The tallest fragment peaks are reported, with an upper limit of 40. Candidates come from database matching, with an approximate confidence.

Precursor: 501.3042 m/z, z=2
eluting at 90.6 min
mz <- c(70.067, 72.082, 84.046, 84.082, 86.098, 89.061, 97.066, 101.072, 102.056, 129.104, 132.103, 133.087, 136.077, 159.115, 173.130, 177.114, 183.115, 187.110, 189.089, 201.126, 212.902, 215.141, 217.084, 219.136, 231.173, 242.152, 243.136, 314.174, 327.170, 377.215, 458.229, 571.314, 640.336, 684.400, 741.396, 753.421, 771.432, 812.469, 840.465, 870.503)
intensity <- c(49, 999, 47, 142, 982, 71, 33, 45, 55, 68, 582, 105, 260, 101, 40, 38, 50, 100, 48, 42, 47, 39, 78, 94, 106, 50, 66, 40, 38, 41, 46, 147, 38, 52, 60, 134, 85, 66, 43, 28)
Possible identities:
#1 KEAEILSVL (very high)
Molecular formula: C45H80N10O15; Cleavages seen: 5 of 8; Species: Homo sapiens; Precursor neutral mass: 1000.594 Da
Interpreted peaks: 72.082 V immonium, 84.046 E-H2O immonium, 84.082 K-NH3 immonium, 86.098 L/I immonium, 102.056 E immonium, 132.103 y1, 159.115 int. SV-CO, 173.130 int. LS-CO, 183.115 int. LS-H2O, 187.110 int. SV, 201.126 int. LS, 215.141 int. EI-CO, 231.173 y2, 243.136 int. EI, 314.174 int. AEI, 377.215 b7-H2O^2, 458.229 b4, 571.314 b5, 684.400 b6, 753.421 b7-H2O, 771.432 b7, 870.503 b8

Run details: Sample: Homo sapiens. Recorded for this sample: strain: HAP1; material: cultured cells; extract: HLA class I immunopeptides (W6/32 immunoprecipitation). The peptides were measured without protease digestion. Instrument: Q Exactive HF (fragmentation by HCD).